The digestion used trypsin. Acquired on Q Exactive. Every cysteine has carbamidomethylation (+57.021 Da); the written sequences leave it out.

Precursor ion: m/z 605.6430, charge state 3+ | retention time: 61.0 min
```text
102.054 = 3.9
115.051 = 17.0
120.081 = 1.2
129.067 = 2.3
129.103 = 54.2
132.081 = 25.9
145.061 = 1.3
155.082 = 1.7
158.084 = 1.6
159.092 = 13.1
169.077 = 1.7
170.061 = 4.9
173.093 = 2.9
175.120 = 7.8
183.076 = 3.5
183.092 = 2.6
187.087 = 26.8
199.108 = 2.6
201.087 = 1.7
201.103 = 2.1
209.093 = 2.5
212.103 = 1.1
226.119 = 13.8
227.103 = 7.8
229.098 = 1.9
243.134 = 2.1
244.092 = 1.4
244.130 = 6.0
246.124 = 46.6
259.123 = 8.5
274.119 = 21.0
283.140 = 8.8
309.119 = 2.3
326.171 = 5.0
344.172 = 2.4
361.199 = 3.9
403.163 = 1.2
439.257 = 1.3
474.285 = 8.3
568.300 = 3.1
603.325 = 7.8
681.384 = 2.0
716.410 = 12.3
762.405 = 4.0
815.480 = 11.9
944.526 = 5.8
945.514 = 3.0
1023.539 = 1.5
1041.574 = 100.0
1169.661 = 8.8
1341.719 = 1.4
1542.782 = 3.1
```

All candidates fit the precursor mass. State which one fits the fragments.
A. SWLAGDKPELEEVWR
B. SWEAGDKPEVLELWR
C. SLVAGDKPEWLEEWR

Selected: B, SWEAGDKPEVLELWR.

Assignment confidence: 0.95
Explained peaks:
175.120 y(1)
361.199 y(2)
474.285 y(3)
603.325 y(4)
716.410 y(5)
815.480 y(6)
944.526 y(7)
1041.574 y(8)
1169.661 y(9)
1341.719 y(11)
274.119 b(2)
403.163 b(3)
344.172 y(2)-NH3
762.405 y(13)-H2O^2+
246.124 a(2)
129.067 int. AG
173.093 int. EA-CO
183.076 int. EA-H2O
199.108 int. PE-CO
201.087 int. EA
209.093 int. PE-H2O
227.103 int. PE
243.134 int. LE
244.092 int. AGD
244.130 int. DK
326.171 int. PEV
439.257 int. PEVL
568.300 int. PEVLE
681.384 int. PEVLEL
102.054 immonium E
159.092 immonium W